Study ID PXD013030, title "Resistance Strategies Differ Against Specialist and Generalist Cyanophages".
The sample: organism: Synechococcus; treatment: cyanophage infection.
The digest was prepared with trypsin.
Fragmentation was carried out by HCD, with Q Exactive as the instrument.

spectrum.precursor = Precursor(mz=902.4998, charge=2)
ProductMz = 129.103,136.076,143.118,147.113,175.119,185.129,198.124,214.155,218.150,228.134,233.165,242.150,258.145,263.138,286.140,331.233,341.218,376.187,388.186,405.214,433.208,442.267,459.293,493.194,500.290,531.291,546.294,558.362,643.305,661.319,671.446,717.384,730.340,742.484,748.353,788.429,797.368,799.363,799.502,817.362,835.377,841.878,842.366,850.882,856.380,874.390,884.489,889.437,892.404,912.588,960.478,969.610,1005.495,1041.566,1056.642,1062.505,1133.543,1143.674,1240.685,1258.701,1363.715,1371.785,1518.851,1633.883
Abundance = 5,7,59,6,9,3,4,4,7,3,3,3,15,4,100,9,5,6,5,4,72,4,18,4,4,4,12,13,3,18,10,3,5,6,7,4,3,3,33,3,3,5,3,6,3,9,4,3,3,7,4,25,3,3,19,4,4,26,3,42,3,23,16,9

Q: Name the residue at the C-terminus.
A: It is lysine (K).

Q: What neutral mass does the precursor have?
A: M = (m/z − 1.00728) × 2 = 1802.985 Da.

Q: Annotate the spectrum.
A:
147.11 y1
218.15 y2
331.23 y3
459.29 y4
558.36 y5
671.45 y6
742.48 y7
799.50 y8
912.59 y9
969.61 y10
1056.64 y11
1143.67 y12
1258.70 y13
1371.79 y14
1518.85 y15
1633.88 y16
286.14 b2
433.21 b3
546.29 b4
661.32 b5
748.35 b6
835.38 b7
892.40 b8
1005.50 b9
1062.51 b10
1133.54 b11
129.10 y1-18
442.27 y4-17
1240.69 y13-18
643.31 b5-18
730.34 b6-18
874.39 b8-18
143.12 a1
258.15 a2
405.21 a3
185.13 int(AL)
214.16 int(QL-28)
228.13 int(VQ)
242.15 int(QL)
341.22 int(LVQ)
376.19 int(DFL)

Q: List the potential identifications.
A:
#1 [+57.0215]-IDFLDSSGLGALVQLAK - high, 85%